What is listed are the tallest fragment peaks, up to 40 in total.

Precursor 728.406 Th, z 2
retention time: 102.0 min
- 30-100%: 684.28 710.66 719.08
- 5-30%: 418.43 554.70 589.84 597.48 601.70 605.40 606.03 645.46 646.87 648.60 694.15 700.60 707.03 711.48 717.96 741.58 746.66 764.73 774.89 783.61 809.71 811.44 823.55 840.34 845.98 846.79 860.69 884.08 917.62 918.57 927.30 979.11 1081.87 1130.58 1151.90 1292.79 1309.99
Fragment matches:
ion	m/z
y4	418.43
y6 +NI	645.46
y7 +T	746.66
y11	1130.58
b6	597.48
b7 +L	710.66
b8 +T	811.44
b11 +NIL	1151.90
b13 +SA	1309.99
b13-NH3	1292.79
a8	783.61
parent-H2O²⁺	719.08
b7+i	711.48
Possible peptides: {"EVPLSALTNILSAQ": 0.98}
Molecular formula: C64H110N16O22
Calculated monoisotopic mass: 1454.7981 Da
Protein: Plasminogen activator inhibitor 1 (SERPINE1, P05121)
Precursor neutral mass: 1454.797 Da
Order taken from the database: E1-P3, L4-A6, N9-I10, S12-A13

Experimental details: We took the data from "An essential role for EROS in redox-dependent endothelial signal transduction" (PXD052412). Organism of origin: Homo sapiens. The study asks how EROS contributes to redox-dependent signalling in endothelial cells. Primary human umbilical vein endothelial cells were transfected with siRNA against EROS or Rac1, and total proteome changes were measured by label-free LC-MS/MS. Experimental condition: strain: HUVEC; material: cells. The enzyme used for digestion was trypsin. Fragmentation: CID; instrument: LTQ Orbitrap Elite. Fragment m/z values are accurate only to about 0.5.